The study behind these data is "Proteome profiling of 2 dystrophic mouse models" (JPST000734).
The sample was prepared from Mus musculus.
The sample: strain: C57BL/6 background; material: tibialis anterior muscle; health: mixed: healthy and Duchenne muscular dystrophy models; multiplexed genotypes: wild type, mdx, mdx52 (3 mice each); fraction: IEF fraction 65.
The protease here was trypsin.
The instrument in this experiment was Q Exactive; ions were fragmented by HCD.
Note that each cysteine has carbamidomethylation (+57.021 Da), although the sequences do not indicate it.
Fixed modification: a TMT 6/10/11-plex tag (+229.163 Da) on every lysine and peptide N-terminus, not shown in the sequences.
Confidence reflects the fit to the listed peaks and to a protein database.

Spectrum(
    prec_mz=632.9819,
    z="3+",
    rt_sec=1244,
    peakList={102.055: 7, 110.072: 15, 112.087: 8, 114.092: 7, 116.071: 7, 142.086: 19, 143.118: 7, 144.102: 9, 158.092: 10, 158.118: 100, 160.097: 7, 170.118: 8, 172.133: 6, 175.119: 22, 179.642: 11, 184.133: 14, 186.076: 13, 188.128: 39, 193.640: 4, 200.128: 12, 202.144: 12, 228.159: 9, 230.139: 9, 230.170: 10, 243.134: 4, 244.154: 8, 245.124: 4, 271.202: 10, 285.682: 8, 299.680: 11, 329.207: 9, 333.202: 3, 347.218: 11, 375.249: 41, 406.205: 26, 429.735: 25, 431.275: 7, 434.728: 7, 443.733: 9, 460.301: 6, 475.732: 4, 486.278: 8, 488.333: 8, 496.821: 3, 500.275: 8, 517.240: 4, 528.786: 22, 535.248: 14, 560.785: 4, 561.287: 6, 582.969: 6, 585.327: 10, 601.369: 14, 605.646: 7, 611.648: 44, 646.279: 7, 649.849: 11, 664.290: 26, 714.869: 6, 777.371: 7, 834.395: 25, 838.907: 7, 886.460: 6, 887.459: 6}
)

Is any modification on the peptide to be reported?
Affirmative: oxidation on M2.

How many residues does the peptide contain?
A total of 16 residues.

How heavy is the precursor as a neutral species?
Evaluating 3 × (m/z − 1.00728) gives 1895.924 Da.

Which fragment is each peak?
175.12	y1 +R
406.21	y4 +SGS
535.25	y5 +E
664.29	y6 +E
777.37	y7 +L
834.40	y8 +G
193.64	b1++ +R
475.73	b7++
560.79	b9++ +LG
158.09	y1-NH3
245.12	y2-NH3
517.24	y5-H2O
646.28	y6-H2O
886.46	b7-CH4SO
611.65	p-CH4SO+++
102.06	imm E
112.09	imm R-NH3
230.17	intact tag
887.46	b7-CH4SO isotope

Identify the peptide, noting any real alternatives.
RM[+15.9949]EGSGSLGLEESGSR (confidence 0.99)

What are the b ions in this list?
b1, b7 and b9.